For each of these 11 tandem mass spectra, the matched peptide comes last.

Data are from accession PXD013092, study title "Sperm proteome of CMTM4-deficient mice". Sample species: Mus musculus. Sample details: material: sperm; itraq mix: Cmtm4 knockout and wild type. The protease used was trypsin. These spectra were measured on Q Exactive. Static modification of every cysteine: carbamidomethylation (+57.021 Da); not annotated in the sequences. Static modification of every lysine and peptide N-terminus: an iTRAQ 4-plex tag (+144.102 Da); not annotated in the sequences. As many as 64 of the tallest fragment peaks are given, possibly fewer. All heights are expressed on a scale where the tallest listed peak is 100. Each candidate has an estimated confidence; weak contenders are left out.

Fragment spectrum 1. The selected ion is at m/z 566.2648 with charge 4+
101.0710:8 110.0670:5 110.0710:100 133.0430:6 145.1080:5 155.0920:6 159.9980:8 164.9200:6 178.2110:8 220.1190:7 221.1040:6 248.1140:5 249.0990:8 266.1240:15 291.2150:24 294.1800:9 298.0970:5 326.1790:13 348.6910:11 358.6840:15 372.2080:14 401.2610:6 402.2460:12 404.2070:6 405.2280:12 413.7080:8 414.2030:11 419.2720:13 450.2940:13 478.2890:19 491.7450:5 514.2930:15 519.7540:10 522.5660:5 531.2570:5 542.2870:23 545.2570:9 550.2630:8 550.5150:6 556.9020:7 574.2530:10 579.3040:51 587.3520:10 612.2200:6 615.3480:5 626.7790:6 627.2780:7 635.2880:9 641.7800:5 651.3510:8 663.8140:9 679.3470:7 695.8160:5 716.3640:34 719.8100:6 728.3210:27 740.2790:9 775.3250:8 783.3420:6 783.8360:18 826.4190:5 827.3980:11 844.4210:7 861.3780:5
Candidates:
1) LM(+15.99)HHQGECAGHQHCQK (prob. 0.99)
Ion assignments: 101.0710 -> immonium Q, 110.0710 -> immonium H, 133.0430 -> immonium C(cam), 145.1080 -> intact tag, 266.1240 -> HQ internal, 291.2150 -> y1, 298.0970 -> HC internal, 358.6840 -> y4++, 401.2610 -> y2-H2O, 402.2460 -> y2-NH3, 404.2070 -> b5++, 405.2280 -> b2, 414.2030 -> y5-NH3++, 419.2720 -> y2, 478.2890 -> b3-CH4SO, 514.2930 -> a3, 519.7540 -> y7++, 542.2870 -> b3, 550.2630 -> precursor-CH4SO++++, 550.5150 -> precursor-CH4SO++++ 13C, 574.2530 -> y13+++, 579.3040 -> y3, 615.3480 -> b4-CH4SO, 626.7790 -> y9-NH3++, 627.2780 -> y9-NH3++ 13C, 635.2880 -> y9++, 651.3510 -> a4, 679.3470 -> b4, 716.3640 -> y4, 719.8100 -> y11-NH3++, 728.3210 -> y11++, 783.3420 -> y12-H2O++, 783.8360 -> y12-NH3++, 827.3980 -> y5-NH3, 844.4210 -> y5

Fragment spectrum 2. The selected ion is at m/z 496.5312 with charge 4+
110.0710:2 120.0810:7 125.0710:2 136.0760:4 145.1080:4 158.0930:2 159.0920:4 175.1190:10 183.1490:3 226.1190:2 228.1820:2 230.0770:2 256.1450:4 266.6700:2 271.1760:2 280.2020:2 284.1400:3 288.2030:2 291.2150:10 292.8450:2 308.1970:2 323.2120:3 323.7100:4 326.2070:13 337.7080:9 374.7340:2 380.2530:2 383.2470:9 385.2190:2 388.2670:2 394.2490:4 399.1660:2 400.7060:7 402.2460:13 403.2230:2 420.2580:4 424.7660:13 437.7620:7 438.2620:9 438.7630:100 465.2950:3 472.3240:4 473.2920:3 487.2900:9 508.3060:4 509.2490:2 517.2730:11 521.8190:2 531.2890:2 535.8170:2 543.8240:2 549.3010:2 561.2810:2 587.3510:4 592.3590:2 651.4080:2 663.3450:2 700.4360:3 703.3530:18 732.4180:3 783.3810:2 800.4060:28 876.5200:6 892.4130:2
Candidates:
1) FSKPQPPIPWDNLR (prob. 0.99)
Ion assignments: 120.0810 -> immonium F, 145.1080 -> intact tag, 158.0930 -> y1-NH3, 159.0920 -> immonium W, 175.1190 -> y1, 226.1190 -> PQ internal, 230.0770 -> DN internal, 256.1450 -> PW-CO internal, 271.1760 -> y2-NH3, 284.1400 -> PW internal, 288.2030 -> y2, 308.1970 -> PPI internal, 326.2070 -> b3++, 374.7340 -> b4++, 385.2190 -> y3-NH3, 399.1660 -> PWD internal, 400.7060 -> y6++, 402.2460 -> y3, 438.7630 -> b5++, 487.2900 -> b6++, 517.2730 -> y4, 535.8170 -> b7++, 592.3590 -> b8++, 651.4080 -> b3, 703.3530 -> y5, 783.3810 -> y6-NH3, 800.4060 -> y6, 876.5200 -> b5

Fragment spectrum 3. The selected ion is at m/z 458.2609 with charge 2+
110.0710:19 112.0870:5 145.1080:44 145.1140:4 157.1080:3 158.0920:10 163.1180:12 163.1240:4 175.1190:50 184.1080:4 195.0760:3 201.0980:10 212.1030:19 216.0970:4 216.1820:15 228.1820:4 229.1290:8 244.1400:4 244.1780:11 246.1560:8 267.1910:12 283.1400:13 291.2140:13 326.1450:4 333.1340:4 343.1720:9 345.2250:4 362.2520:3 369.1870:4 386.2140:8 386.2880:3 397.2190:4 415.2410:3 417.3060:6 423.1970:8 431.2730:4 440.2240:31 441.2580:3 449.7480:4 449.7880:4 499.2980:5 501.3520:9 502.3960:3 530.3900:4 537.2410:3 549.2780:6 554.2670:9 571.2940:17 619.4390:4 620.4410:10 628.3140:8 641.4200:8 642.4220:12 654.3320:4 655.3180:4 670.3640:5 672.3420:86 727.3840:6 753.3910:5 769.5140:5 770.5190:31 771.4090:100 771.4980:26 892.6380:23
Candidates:
1) VTNPNAR (prob. 0.95)
Ion assignments: 112.0870 -> immonium R-NH3, 145.1080 -> intact tag, 157.1080 -> y1-H2O, 158.0920 -> y1-NH3, 175.1190 -> y1, 216.1820 -> a1, 229.1290 -> y4++, 244.1780 -> b1, 246.1560 -> y2, 283.1400 -> PNA internal, 326.1450 -> NPN internal, 343.1720 -> y3-NH3, 345.2250 -> b2, 431.2730 -> a3, 440.2240 -> y4-NH3, 441.2580 -> b3-H2O, 449.7480 -> precursor-NH3++, 554.2670 -> y5-NH3, 571.2940 -> y5, 654.3320 -> y6-H2O, 655.3180 -> y6-NH3, 670.3640 -> b5, 672.3420 -> y6

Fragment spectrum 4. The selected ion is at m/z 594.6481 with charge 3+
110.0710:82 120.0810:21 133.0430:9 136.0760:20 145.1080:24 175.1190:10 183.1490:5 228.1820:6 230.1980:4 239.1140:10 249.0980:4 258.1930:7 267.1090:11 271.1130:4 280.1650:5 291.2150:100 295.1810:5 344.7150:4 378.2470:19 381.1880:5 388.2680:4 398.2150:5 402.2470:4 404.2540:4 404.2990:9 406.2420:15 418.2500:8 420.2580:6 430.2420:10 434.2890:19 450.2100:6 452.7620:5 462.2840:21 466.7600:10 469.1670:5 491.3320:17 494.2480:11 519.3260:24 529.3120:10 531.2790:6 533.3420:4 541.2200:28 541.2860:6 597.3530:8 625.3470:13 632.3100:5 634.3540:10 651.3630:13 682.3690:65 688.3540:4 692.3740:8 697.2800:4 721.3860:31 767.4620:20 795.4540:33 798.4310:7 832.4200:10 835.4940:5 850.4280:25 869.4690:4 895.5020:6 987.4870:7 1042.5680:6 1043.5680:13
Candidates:
1) LGFYGLHESDLDK (prob. 0.99)
Ion assignments: 110.0710 -> immonium H, 120.0810 -> immonium F, 136.0760 -> immonium Y, 145.1080 -> intact tag, 230.1980 -> a1, 239.1140 -> HE-CO internal, 249.0980 -> HE-H2O internal, 258.1930 -> b1, 267.1090 -> HE internal, 291.2150 -> y1, 406.2420 -> y2, 434.2890 -> a3, 462.2840 -> b3, 466.7600 -> b7++, 469.1670 -> HESD internal, 494.2480 -> y7++, 519.3260 -> y3, 531.2790 -> b8++, 597.3530 -> a4, 625.3470 -> b4, 632.3100 -> b10++, 634.3540 -> y4, 682.3690 -> b5, 721.3860 -> y5, 767.4620 -> a6, 795.4540 -> b6, 832.4200 -> y6-H2O, 850.4280 -> y6, 987.4870 -> y7

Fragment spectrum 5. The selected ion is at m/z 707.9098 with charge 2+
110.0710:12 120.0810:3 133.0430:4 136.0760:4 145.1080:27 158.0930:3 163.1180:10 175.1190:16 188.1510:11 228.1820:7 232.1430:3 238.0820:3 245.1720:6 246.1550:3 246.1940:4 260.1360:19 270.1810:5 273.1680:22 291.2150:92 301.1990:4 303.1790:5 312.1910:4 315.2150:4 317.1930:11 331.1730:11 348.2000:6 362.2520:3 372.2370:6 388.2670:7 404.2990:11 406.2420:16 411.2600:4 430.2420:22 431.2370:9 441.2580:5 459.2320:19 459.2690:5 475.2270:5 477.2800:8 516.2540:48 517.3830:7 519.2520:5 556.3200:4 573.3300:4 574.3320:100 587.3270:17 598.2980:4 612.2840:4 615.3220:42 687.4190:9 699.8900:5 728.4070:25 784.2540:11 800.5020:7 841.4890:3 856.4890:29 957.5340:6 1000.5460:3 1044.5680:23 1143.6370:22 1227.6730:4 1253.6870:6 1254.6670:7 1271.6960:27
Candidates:
1) DAQGVLIPADK (prob. 0.99)
Ion assignments: 145.1080 -> intact tag, 232.1430 -> a1, 260.1360 -> b1, 270.1810 -> GVL internal, 291.2150 -> y1, 303.1790 -> a2, 331.1730 -> b2, 406.2420 -> y2, 431.2370 -> a3, 459.2320 -> b3, 459.2690 -> y3-H2O, 477.2800 -> y3, 516.2540 -> b4, 556.3200 -> y4-H2O, 574.3320 -> y4, 587.3270 -> a5, 598.2980 -> b5-NH3, 615.3220 -> b5, 687.4190 -> y5, 728.4070 -> b6, 800.5020 -> y6, 841.4890 -> b7

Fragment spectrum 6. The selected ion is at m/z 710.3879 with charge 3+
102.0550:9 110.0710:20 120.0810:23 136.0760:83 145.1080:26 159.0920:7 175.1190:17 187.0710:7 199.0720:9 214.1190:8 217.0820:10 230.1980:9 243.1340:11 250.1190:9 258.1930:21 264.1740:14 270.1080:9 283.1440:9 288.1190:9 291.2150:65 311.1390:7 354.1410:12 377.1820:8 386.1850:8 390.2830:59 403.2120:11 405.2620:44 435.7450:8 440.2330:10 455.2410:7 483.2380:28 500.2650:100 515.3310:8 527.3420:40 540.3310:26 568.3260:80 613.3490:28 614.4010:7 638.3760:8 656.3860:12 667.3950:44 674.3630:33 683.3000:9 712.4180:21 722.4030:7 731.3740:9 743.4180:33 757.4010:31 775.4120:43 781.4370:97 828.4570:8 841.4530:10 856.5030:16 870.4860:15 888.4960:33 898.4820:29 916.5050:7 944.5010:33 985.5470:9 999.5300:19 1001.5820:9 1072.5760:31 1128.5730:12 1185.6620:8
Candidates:
1) IFYVNYLSELSEHVK (prob. 0.99)
Ion assignments: 102.0550 -> immonium E, 110.0710 -> immonium H, 120.0810 -> immonium F, 136.0760 -> immonium Y, 145.1080 -> intact tag, 199.0720 -> SE-H2O internal, 214.1190 -> VN internal, 217.0820 -> SE internal, 230.1980 -> a1, 243.1340 -> EL internal, 258.1930 -> b1, 264.1740 -> y3++, 283.1440 -> FY-CO internal, 291.2150 -> y1, 311.1390 -> FY internal, 354.1410 -> SEH internal, 377.1820 -> YVN internal, 390.2830 -> y2, 405.2620 -> b2, 527.3420 -> y3, 540.3310 -> a3, 568.3260 -> b3, 638.3760 -> y4-H2O, 656.3860 -> y4, 667.3950 -> b4, 743.4180 -> y5, 781.4370 -> b5, 856.5030 -> y6, 916.5050 -> a6, 944.5010 -> b6, 985.5470 -> y7, 1072.5760 -> y8, 1185.6620 -> y9

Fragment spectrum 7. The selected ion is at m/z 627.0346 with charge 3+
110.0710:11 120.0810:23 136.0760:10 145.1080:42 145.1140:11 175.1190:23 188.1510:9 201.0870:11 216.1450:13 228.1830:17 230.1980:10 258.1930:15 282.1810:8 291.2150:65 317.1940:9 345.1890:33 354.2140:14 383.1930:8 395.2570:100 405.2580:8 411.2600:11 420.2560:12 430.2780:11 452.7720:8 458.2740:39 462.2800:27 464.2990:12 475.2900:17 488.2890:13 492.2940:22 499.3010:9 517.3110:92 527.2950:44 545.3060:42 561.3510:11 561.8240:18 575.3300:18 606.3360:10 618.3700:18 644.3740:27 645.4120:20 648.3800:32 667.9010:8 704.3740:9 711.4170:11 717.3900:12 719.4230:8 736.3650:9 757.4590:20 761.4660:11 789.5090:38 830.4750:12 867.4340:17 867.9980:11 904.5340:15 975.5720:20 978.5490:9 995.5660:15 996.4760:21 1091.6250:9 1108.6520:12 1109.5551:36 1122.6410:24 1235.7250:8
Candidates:
1) AELSVIFADKPEK (prob. 0.99)
Ion assignments: 120.0810 -> immonium F, 145.1080 -> intact tag, 188.1510 -> a1, 216.1450 -> b1, 291.2150 -> y1, 317.1940 -> a2, 345.1890 -> b2, 395.2570 -> y4++, 420.2560 -> y2, 430.2780 -> a3, 452.7720 -> y5++, 458.2740 -> b3, 488.2890 -> y6++, 499.3010 -> y3-H2O, 517.3110 -> y3, 527.2950 -> b4-H2O, 545.3060 -> b4, 561.8240 -> y7++, 606.3360 -> FADK internal, 618.3700 -> y8++, 644.3740 -> b5, 667.9010 -> y9++, 711.4170 -> y10++, 757.4590 -> b6, 789.5090 -> y4, 904.5340 -> b7, 975.5720 -> b8, 1122.6410 -> y7, 1235.7250 -> y8

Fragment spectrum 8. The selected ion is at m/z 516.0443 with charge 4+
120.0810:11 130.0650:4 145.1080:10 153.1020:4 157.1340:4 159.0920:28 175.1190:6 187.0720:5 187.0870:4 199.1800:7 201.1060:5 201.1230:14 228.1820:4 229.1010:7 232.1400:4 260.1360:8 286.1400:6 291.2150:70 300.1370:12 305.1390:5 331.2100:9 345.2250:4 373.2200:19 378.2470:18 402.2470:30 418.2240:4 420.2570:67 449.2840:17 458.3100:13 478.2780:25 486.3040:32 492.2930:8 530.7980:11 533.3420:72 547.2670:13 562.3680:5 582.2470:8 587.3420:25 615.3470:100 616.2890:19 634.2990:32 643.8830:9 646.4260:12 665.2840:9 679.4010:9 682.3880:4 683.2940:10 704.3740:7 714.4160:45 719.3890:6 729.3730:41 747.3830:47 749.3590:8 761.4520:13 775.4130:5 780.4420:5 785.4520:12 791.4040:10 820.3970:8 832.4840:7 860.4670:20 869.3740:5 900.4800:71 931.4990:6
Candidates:
1) SVFPEAIIIRPSDIFGR (prob. 0.90)
Ion assignments: 120.0810 -> immonium F, 145.1080 -> intact tag, 175.1190 -> y1, 232.1400 -> b1, 331.2100 -> b2, 478.2780 -> b3, 492.2930 -> y4, 530.7980 -> y9++, 587.3420 -> y10++, 643.8830 -> y11++, 679.4010 -> y12++, 704.3740 -> b5, 775.4130 -> b6, 791.4040 -> y7

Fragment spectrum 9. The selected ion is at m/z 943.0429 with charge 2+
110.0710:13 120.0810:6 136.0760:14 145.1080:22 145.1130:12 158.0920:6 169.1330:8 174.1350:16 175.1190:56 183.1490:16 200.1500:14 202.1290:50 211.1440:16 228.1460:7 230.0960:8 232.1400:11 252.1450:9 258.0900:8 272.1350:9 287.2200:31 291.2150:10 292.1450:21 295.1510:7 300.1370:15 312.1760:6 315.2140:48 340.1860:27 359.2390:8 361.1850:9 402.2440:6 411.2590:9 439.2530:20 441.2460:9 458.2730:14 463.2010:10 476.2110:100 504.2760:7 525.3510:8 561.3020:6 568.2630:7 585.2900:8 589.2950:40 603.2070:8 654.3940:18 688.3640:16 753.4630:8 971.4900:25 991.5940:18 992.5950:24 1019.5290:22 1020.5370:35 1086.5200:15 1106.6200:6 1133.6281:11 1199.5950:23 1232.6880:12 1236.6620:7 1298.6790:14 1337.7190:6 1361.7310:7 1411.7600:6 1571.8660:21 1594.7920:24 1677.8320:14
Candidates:
1) GIPIEVIPMAYVPVSR (prob. 0.99)
Ion assignments: 136.0760 -> immonium Y, 145.1080 -> intact tag, 158.0920 -> y1-NH3, 174.1350 -> a1, 175.1190 -> y1, 202.1290 -> b1, 287.2200 -> a2, 300.1370 -> PMA internal, 315.2140 -> b2, 340.1860 -> PIE internal, 439.2530 -> PIEV internal, 441.2460 -> y4-NH3, 458.2730 -> y4, 463.2010 -> PMAY internal, 525.3510 -> b4, 654.3940 -> b5, 753.4630 -> b6, 1019.5290 -> y9

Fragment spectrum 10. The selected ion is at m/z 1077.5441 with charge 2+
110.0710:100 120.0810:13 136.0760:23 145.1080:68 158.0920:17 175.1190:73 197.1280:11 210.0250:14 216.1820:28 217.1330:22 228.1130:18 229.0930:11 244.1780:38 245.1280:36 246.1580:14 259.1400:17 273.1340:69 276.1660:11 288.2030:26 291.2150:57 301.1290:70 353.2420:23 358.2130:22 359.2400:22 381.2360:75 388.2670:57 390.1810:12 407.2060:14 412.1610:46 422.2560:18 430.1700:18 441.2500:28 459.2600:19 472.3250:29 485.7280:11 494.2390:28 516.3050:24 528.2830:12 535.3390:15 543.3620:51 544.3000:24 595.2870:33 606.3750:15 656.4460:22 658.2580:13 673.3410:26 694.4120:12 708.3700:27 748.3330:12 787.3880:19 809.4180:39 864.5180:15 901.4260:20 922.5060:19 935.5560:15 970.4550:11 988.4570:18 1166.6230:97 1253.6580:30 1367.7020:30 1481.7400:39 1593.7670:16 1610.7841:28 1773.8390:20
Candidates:
1) VHYENNSPFLTITSMTR (prob. 0.99)
Ion assignments: 110.0710 -> immonium H, 120.0810 -> immonium F, 136.0760 -> immonium Y, 145.1080 -> intact tag, 158.0920 -> y1-NH3, 175.1190 -> y1, 216.1820 -> a1, 217.1330 -> PF-CO internal, 229.0930 -> NN internal, 244.1780 -> b1, 245.1280 -> PF internal, 259.1400 -> y2-NH3, 273.1340 -> HY-CO internal, 276.1660 -> y2, 301.1290 -> HY internal, 353.2420 -> a2, 358.2130 -> PFL internal, 381.2360 -> b2, 390.1810 -> y3-NH3, 407.2060 -> y3, 412.1610 -> HYE-H2O internal, 430.1700 -> HYE internal, 459.2600 -> PFLT internal, 494.2390 -> y4, 516.3050 -> a3, 544.3000 -> b3, 595.2870 -> y5, 673.3410 -> b4, 708.3700 -> y6, 787.3880 -> b5, 809.4180 -> y7, 901.4260 -> b6, 922.5060 -> y8, 970.4550 -> b7-H2O, 988.4570 -> b7, 1166.6230 -> y10, 1253.6580 -> y11, 1367.7020 -> y12, 1481.7400 -> y13, 1593.7670 -> y14-NH3, 1610.7841 -> y14, 1773.8390 -> y15

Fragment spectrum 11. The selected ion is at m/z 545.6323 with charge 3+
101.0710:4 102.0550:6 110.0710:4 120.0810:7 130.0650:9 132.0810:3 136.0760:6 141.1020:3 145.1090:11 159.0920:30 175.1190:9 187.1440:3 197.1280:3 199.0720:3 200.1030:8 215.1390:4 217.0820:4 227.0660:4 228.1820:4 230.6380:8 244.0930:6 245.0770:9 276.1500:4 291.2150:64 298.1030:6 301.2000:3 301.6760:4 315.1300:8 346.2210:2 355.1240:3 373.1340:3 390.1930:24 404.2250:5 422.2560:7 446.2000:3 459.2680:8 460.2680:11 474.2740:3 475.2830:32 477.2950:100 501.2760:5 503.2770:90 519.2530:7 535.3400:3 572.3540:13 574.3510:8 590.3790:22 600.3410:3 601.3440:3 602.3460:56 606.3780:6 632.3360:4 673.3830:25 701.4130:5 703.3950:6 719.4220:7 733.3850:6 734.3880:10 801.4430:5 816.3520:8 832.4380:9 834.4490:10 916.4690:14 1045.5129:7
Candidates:
1) MNLVAQDEIWK (prob. 0.99)
Ion assignments: 101.0710 -> immonium Q, 102.0550 -> immonium E, 145.1090 -> intact tag, 159.0920 -> immonium W, 200.1030 -> AQ internal, 217.0820 -> DE-CO internal, 227.0660 -> DE-H2O internal, 230.6380 -> y2-NH3++, 244.0930 -> QD internal, 245.0770 -> DE internal, 276.1500 -> b1, 291.2150 -> y1, 315.1300 -> AQD internal, 355.1240 -> QDE-H2O internal, 373.1340 -> QDE internal, 390.1930 -> b2, 460.2680 -> y2-NH3, 475.2830 -> a3, 477.2950 -> y2, 503.2770 -> b3, 574.3510 -> a4, 590.3790 -> y3, 602.3460 -> b4, 673.3830 -> b5, 701.4130 -> y4-H2O, 719.4220 -> y4, 801.4430 -> b6, 834.4490 -> y5, 916.4690 -> b7, 1045.5129 -> b8